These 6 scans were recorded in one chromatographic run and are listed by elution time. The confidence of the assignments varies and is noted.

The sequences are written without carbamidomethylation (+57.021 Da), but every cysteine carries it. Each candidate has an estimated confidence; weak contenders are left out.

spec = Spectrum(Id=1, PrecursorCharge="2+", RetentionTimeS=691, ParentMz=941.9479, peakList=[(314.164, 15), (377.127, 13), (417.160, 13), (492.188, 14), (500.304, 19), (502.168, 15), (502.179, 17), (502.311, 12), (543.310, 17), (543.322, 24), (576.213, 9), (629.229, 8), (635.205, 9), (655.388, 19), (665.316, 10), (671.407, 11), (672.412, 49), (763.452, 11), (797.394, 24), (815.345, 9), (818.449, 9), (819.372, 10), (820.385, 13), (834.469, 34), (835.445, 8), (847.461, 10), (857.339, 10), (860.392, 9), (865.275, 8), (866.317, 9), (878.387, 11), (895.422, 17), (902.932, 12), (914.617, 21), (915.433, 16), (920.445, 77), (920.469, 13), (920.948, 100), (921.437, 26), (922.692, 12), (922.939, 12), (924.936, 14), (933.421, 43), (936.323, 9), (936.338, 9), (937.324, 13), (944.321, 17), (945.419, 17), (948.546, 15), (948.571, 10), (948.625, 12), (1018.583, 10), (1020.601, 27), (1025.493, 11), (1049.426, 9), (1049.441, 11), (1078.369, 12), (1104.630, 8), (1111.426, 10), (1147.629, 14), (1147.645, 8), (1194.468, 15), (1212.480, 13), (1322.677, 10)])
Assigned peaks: 543.32 = y5; 671.41 = y6; 834.47 = y7; 1018.58 = y9; 1147.65 = y10; 797.39 = y14²⁺; 936.34 = b9; 1049.43 = b10; 1212.48 = b11; 502.18 = b5-H2O; 1194.47 = b11-H2O; 860.39 = b16-NH3²⁺; 933.42 = precursor-NH3²⁺
Interpretation: SSDTESEEALYKPGAK(carb)K
Match confidence: 0.25
Close rivals: SSDTESEEALYKPGAKK(carb) - 0.10

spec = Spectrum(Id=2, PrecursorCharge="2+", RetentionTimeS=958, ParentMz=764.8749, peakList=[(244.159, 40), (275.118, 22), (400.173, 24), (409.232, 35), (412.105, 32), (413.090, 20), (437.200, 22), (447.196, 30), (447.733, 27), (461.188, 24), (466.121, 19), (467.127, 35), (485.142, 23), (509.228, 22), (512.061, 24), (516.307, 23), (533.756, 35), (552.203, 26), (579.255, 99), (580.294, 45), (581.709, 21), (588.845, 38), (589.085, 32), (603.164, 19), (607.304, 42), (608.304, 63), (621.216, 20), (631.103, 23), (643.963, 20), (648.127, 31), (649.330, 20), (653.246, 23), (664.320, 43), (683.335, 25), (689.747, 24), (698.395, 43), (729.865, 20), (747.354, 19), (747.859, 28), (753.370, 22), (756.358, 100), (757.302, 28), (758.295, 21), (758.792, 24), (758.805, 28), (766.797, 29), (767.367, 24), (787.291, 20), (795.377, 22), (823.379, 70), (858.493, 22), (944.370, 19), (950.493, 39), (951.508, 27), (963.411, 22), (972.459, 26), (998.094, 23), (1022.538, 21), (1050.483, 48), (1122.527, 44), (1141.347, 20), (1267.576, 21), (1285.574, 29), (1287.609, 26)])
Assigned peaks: 244.16 = y2; 607.30 = y5; 950.49 = y8; 608.30 = y11²⁺; 579.26 = b7; 823.38 = b9; 1122.53 = b12; 1285.57 = b13; 1267.58 = b13-H2O; 756.36 = precursor-NH3²⁺
Interpretation: AGGQGHAMIVEAYPK
Match confidence: 0.65

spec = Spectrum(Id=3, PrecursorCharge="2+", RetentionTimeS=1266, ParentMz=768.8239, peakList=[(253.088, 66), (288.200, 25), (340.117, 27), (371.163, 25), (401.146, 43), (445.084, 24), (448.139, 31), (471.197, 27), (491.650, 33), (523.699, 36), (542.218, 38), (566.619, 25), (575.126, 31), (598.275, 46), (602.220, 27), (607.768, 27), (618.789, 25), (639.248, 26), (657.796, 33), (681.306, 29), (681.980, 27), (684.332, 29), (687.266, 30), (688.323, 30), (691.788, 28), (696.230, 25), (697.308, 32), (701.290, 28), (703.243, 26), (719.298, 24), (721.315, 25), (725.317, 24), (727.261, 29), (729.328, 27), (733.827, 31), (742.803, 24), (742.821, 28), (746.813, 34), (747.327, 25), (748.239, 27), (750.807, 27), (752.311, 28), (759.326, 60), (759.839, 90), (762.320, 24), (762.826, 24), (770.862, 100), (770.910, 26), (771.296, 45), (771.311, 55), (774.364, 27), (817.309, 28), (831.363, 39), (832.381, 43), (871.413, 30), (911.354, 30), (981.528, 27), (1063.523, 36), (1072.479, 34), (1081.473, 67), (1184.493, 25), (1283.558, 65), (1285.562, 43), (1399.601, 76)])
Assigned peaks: 1081.47 = y8; 1283.56 = y10; 542.22 = b5; 687.27 = b6-H2O; 759.33 = precursor-H2O²⁺
Interpretation: HDTTSYSFYMQR via the M+1 peak
Match confidence: 0.65

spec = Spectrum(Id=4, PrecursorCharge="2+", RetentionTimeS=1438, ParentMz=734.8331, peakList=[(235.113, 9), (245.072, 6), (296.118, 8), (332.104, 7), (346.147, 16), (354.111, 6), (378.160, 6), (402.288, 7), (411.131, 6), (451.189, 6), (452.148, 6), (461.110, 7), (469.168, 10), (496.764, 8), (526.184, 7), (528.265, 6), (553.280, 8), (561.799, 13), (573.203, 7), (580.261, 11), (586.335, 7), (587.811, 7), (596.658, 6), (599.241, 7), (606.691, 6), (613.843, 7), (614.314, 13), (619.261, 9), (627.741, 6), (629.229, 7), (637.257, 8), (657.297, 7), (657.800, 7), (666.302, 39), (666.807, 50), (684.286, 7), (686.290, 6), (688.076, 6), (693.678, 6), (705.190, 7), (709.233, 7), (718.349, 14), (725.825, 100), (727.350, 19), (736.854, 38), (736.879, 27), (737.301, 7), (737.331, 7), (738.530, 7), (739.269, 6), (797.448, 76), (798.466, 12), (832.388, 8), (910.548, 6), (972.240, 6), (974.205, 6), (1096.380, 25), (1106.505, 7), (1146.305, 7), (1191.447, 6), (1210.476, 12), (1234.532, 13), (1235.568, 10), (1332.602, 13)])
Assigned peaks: 718.35 = y6; 666.30 = y11²⁺; 451.19 = b4; 1096.38 = b9; 657.30 = y11-H2O²⁺; 657.80 = y11-NH3²⁺; 346.15 = b3-H2O; 619.26 = b5-H2O; 1191.45 = b10-H2O; 725.83 = precursor-H2O²⁺; 666.81 = y11²⁺ 13C
Interpretation: HPESWNN(deam)DDILK
Match confidence: 0.25
Close rivals: HPESWN(deam)NDDILK - 0.05

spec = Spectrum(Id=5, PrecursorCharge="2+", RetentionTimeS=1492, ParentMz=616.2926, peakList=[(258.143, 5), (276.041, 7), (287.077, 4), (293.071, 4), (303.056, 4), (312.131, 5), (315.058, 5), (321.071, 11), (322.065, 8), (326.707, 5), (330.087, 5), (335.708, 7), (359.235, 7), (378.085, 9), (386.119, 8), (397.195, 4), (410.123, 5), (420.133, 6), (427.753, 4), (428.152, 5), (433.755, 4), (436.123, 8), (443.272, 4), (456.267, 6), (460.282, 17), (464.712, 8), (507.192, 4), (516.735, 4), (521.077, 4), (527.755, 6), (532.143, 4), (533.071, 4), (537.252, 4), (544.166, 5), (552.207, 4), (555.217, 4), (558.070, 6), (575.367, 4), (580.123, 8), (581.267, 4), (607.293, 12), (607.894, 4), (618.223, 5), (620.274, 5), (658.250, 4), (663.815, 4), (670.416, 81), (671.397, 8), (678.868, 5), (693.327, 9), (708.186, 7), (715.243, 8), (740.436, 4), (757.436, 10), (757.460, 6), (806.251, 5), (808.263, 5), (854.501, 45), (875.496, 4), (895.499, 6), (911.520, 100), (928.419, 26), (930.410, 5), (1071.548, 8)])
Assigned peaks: 359.24 = y3; 460.28 = y4; 670.42 = y6; 854.50 = y8; 427.75 = y8²⁺; 911.52 = y9; 456.27 = y9²⁺; 1071.55 = y10; 378.09 = b3; 326.71 = y6-H2O²⁺; 303.06 = b2-H2O; 293.07 = a2; 607.29 = precursor-H2O²⁺
Interpretation: CCGPSPLTAIR
Match confidence: 0.99
Chemical formula: C50H86N16O16S2; Share of listed intensity explained: 50%; Cleavage: one end was not made by the enzyme

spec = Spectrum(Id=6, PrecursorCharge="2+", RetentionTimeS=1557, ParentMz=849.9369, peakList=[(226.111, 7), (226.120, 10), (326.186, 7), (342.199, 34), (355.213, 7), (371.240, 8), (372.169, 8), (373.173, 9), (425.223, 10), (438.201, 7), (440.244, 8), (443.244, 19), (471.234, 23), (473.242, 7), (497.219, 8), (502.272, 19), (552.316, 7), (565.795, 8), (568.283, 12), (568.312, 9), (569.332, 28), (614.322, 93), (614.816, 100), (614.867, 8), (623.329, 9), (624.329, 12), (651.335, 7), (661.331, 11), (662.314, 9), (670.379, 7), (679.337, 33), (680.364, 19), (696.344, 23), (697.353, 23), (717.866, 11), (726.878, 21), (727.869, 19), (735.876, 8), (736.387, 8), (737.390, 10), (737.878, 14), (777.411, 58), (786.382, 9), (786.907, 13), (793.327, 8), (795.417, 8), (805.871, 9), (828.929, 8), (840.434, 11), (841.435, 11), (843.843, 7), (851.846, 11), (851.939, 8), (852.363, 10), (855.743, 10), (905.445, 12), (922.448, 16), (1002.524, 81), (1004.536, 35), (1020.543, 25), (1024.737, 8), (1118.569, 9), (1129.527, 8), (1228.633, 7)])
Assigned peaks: none made
Interpretation: no reliable match

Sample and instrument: The sample: organism: Macaca fascicularis; material: sperm. Digestion of the proteins employed trypsin. Run on timsTOF Pro.